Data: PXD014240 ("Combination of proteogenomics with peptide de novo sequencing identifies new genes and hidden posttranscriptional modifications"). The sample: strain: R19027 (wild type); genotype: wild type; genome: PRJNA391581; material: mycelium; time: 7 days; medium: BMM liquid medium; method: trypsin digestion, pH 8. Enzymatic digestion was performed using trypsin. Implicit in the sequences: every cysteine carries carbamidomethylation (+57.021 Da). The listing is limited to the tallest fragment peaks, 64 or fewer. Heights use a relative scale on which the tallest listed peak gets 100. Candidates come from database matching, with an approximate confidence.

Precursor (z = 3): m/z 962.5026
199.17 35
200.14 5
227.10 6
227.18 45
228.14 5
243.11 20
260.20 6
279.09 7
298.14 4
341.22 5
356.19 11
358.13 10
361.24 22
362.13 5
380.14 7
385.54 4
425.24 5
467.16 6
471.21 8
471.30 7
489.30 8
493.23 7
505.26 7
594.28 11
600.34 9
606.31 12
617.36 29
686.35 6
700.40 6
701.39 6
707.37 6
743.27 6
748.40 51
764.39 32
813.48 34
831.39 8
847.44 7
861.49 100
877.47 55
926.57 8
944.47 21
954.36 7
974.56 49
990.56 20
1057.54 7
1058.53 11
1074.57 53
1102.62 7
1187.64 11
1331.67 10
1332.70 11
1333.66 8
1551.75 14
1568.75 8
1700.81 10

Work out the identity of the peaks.
260.20 is y2 +LK | 361.24 is y3 +T | 489.30 is y4 +Q | 617.36 is y5 +Q | 748.40 is y6 +M | 861.49 is y7 +I | 974.56 is y8 +I | 1102.62 is y9 +Q | 1331.67 is y11 +DN | 1551.75 is y13 +GY | 227.18 is b2 +LL | 505.26 is b4 +YD | 606.31 is b5 +T | 847.44 is b7 +LQ | 1074.57 is b9 +NI | 1187.64 is b10 +L | 471.30 is y4-H2O | 600.34 is y5-NH3 | 701.39 is b6-H2O | 944.47 is b8-NH3 | 1057.54 is b9-NH3 | 200.14 is internal NI-CO | 228.14 is internal NI | 243.11 is internal QN | 279.09 is internal YD | 356.19 is internal LQN | 358.13 is internal DNQ | 362.13 is internal YDT-H2O | 380.14 is internal YDT | 493.23 is internal LYDT

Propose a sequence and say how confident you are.
LLYDTLQNILM[Oxidation]GYDNQIIMQQTLK [98%]

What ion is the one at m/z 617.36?
The signal at m/z 617.36 is annotated y5: the last 5 residues (QQTLK), charge 1+.

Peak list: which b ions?
b2, b4, b5, b7, b9 and b10.